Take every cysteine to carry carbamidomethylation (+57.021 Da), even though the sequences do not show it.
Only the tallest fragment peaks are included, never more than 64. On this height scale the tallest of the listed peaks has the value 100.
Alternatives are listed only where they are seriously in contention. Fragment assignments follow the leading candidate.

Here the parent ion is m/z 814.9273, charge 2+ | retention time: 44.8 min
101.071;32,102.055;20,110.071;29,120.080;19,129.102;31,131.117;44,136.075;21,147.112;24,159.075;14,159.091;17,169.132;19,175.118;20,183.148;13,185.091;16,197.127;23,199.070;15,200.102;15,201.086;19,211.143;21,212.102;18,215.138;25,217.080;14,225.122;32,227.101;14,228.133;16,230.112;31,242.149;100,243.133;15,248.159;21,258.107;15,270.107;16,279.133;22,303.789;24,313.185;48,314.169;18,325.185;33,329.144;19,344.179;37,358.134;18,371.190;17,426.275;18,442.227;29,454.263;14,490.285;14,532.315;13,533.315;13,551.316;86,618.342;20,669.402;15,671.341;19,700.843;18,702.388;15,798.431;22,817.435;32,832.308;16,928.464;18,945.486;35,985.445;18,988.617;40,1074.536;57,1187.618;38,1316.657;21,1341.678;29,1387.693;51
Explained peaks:
147.112 y1
248.159 y2
490.285 y4
618.342 y5
817.435 y7
945.486 y8
1074.536 y9
1187.618 y10
1316.657 y11
1387.693 y12
242.149 b2
313.185 b3
442.227 b4
129.102 y1-H2O
928.464 y8-NH3
225.122 b2-NH3
314.169 internal-AEL
329.144 internal-QAE
344.179 internal-ELT
371.190 internal-LEQ
101.071 immonium Q
102.055 immonium E
Ranking:
#1 LQAELEQAQQELTK: secure
Modifications: none; Calculated mass: 1627.8417 Da; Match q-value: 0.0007; Residues the ladder does not order: L1-Q2, A8-Q9, E11-L12

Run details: Material from Actinia fragacea was analysed. Sample conditions: extract: SDT buffer protein extract, trypsin digest. enzyme=trypsin. Instrument: Q Exactive HF, HCD.